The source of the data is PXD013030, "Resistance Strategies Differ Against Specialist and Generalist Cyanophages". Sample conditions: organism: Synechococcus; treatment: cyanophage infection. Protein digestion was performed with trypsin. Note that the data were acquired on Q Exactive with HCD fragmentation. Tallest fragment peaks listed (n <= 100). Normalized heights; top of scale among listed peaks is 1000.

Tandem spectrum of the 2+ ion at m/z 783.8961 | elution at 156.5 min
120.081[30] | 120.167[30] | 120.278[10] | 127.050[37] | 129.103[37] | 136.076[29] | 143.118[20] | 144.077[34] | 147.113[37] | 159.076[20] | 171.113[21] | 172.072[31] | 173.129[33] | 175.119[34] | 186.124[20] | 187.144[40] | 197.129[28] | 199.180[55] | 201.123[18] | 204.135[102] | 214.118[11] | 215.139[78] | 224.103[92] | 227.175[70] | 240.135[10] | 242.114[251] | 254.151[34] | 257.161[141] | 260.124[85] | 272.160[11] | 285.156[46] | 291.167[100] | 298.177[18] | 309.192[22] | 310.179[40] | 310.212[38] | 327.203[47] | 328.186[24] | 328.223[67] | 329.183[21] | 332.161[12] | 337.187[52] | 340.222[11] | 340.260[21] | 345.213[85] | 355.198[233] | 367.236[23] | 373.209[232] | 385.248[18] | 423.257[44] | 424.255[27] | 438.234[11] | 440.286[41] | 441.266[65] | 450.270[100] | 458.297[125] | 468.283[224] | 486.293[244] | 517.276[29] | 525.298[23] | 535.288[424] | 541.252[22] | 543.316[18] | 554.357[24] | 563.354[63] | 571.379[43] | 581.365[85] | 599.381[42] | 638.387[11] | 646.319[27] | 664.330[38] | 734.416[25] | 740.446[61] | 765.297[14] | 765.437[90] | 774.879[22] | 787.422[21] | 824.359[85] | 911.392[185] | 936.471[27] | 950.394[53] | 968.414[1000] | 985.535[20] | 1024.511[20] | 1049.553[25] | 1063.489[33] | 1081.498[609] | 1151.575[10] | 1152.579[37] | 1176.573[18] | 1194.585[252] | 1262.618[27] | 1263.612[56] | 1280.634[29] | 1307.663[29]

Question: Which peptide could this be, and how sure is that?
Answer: GTTLLIGSC(+57.02)EPFSGK (99%)

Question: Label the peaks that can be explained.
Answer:
mz,ion
120.08,immonium F
129.10,y1-H2O
143.12,IG-CO internal
147.11,y1
159.08,b2
171.11,IG internal
186.12,y2-H2O
187.14,TL-CO internal
197.13,TL-H2O internal
199.18,LL-CO internal
204.14,y2
215.14,TL internal
227.18,LL internal
242.11,b3-H2O
260.12,b3
291.17,y3
310.21,TLL-H2O internal
328.22,TLL internal
332.16,PFS internal
340.26,LLI internal
345.21,a4
355.20,b4-H2O
373.21,b4
438.23,y4
458.30,a5
468.28,b5-H2O
486.29,b5
517.28,y5-H2O
535.29,y5
541.25,y10^2+
571.38,a6
581.37,b6-H2O
599.38,b6
638.39,b7-H2O
646.32,y6-H2O
664.33,y6
824.36,y7
911.39,y8
968.41,y9
1063.49,y10-H2O
1081.50,y10
1176.57,y11-H2O
1194.59,y11
1307.66,y12

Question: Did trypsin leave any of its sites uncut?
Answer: Zero.

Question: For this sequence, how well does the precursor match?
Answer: The error is +1.1 ppm relative to the theoretical m/z of 783.8952.

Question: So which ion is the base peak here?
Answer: For m/z 968.414, the assignment is y9: the last 9 residues (GSCEPFSGK), charge 1+.